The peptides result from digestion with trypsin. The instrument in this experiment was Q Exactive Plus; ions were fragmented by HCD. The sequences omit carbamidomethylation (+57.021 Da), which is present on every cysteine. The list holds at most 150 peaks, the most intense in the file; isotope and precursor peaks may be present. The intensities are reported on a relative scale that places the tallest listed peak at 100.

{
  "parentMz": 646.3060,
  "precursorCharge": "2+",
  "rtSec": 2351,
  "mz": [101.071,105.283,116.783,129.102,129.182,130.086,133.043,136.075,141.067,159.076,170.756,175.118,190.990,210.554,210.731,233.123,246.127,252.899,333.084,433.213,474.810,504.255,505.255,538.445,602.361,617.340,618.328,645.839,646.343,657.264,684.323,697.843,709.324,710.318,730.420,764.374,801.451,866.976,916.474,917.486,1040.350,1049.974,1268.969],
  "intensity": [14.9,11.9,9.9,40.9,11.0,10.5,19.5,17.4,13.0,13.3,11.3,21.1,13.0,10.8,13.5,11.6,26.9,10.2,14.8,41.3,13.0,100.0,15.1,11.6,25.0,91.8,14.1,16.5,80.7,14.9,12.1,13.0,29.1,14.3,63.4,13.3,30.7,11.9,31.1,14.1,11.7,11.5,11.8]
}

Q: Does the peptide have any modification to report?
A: No reportable modification.

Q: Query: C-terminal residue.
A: Arginine, i.e. R.

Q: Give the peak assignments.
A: y1+ 175.118, y5+ 433.213, y6+ 504.255, y7+ 617.340, y8+ 730.420, y9+ 801.451, y10+ 916.474, b2+ 159.076, b2-H2O+ 141.067, b7-H2O+ 657.264, internal GCD 333.084, imm. C(cam) 133.043, y6+ M+1 505.255

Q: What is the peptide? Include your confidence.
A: ASGCDALIASGGGR 99%

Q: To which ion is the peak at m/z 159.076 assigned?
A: m/z 159.076 is identified as b2+, representing the first 2 residues (AS), charge 1+.

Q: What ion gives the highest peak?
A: Peak at m/z 504.255, assigned y6+: the last 6 residues (ASGGGR), charge 1+.

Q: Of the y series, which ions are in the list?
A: y1, y5, y6, y7, y8, y9 and y10.